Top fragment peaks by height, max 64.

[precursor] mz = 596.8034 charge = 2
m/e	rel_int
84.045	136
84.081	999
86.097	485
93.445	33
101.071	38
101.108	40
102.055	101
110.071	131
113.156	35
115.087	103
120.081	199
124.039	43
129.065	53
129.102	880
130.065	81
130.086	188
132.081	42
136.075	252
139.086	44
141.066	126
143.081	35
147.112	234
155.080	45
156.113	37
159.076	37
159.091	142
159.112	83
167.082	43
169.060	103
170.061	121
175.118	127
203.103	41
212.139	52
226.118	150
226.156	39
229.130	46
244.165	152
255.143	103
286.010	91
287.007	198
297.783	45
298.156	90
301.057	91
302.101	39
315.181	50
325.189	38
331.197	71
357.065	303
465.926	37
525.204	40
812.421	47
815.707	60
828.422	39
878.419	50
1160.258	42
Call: KWFGEDVSPK
Confidence in the match: highly likely
Elemental formula: C56H81N13O16 | Calculated mass: 1191.5924 Da | Error: -0.1 ppm | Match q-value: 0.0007 | Protein match: Bacterial extracellular solute-binding s, 3 family protein (BG04_2836, A0A0B6AMQ6) | Organism: Priestia megaterium | Observed mass: 1191.592 Da | Order taken from the database: K1-W2, F3-V7
Labelled peaks:
imm K-NH3 84.081
y1-H2O 129.102
y1 147.112
imm F 120.081
y1-NH3 130.086
y2 244.165
imm W 159.091
imm E-H2O 84.045
imm E 102.055
b2-NH3 298.156
y3 331.197
y8 878.419
b2 315.181
a1 101.108
y2-H2O 226.156

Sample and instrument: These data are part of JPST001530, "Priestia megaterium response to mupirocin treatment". The sample analysed here came from Priestia megaterium NBRC 15308 = ATCC 14581. Peptides were generated by digestion with trypsin. The instrument in this experiment was Q Exactive.